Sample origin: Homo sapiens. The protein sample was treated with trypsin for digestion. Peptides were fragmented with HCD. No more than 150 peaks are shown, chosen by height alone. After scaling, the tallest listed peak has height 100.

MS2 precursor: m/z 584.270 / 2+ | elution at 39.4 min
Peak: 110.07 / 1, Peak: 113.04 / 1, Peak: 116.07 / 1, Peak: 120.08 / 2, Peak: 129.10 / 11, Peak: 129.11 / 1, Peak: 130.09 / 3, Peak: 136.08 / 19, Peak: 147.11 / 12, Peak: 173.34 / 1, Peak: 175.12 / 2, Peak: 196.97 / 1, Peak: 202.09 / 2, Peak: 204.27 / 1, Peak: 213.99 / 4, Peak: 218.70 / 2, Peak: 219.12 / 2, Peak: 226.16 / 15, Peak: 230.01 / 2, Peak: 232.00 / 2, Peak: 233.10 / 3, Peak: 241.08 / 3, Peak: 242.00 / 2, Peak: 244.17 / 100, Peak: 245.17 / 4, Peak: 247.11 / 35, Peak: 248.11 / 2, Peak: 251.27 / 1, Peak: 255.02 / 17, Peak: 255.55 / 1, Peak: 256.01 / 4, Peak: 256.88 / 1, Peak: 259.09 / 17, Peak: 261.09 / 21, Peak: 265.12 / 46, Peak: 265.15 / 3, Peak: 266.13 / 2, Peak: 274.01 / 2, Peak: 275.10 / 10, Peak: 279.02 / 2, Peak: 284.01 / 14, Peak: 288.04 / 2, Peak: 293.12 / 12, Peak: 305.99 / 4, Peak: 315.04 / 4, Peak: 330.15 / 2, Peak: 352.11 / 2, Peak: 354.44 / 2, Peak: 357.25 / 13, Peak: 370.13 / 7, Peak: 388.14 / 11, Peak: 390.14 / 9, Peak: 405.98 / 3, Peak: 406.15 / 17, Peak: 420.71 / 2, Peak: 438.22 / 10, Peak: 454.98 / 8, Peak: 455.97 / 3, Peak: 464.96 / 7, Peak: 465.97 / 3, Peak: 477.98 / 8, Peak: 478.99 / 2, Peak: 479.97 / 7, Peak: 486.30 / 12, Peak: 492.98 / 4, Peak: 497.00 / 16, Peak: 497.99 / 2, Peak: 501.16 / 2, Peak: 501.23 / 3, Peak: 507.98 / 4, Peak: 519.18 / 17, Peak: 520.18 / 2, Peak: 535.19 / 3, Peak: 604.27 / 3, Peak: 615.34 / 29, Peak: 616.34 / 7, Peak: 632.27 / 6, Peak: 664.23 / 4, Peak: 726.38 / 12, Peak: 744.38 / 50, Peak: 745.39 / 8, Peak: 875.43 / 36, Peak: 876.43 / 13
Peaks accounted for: 129.10 = y1-H2O | 130.09 = y1-NH3 | 136.08 = Imm-Y | 147.11 = y1 | 226.16 = y2-H2O | 233.10 = int(ME-CO) | 241.08 = int(EE-H2O) | 244.17 = y2 | 245.17 = y2 M+1 | 259.09 = int(EE) | 261.09 = int(ME) | 265.12 = a2 | 266.13 = a2 M+1 | 275.10 = b2-H2O | 293.12 = b2 | 357.25 = y3 | 370.13 = int(EEE-H2O) | 388.14 = int(EEE) | 390.14 = int(MEE) | 406.15 = b3-H2O | 438.22 = y7++ | 486.30 = y4 | 519.18 = int(MEEE) | 535.19 = b4-H2O | 615.34 = y5 | 616.34 = y5 M+1 | 664.23 = b5-H2O | 726.38 = y6-H2O | 744.38 = y6 | 745.39 = y6 M+1 | 875.43 = y7 | 876.43 = y7 M+1
Match: EYMEEEIPK
Confidence: high
Monoisotopic mass: 1166.5165 Da | Protein match: Transformation/transcription domain-associated protein (TRRAP, Q9Y4A5) | Protein positions: 1734-1742 | Species: Homo sapiens | Observed mass: 1166.525 Da